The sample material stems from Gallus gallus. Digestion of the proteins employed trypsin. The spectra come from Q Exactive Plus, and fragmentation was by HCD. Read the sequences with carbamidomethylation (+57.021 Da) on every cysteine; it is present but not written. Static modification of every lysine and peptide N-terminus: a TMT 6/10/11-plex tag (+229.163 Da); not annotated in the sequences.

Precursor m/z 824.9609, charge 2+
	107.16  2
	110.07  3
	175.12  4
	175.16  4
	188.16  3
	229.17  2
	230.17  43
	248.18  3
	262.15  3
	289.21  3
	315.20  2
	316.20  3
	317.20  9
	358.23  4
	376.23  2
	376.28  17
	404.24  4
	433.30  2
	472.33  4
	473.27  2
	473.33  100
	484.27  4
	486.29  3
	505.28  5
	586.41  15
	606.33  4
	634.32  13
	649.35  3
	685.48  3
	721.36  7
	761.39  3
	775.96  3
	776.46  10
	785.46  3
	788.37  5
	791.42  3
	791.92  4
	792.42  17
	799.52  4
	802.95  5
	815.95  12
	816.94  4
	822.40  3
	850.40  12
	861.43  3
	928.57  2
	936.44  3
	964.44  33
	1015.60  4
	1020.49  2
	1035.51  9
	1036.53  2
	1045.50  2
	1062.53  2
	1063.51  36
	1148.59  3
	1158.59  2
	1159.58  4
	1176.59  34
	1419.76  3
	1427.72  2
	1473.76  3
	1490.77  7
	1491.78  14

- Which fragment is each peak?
  230.17 [tag ion], 289.21 [a1], 317.20 [b1], 376.28 [y1], 404.24 [b2], 473.33 [y2], 505.28 [b3], 586.41 [y3], 606.33 [a4], 634.32 [b4], 685.48 [y4], 721.36 [b5], 799.52 [y5], 815.95 [p-H2O^2], 822.40 [a6], 850.40 [b6], 928.57 [y6], 936.44 [a7], 964.44 [b7], 1015.60 [y7], 1035.51 [a8], 1045.50 [b8-H2O], 1063.51 [b8], 1158.59 [b9-H2O], 1176.59 [b9]

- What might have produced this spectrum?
  * SSTESENVLPK [near certain, 99%]

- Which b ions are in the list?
  b1, b2, b3, b4, b5, b6, b7, b8 and b9.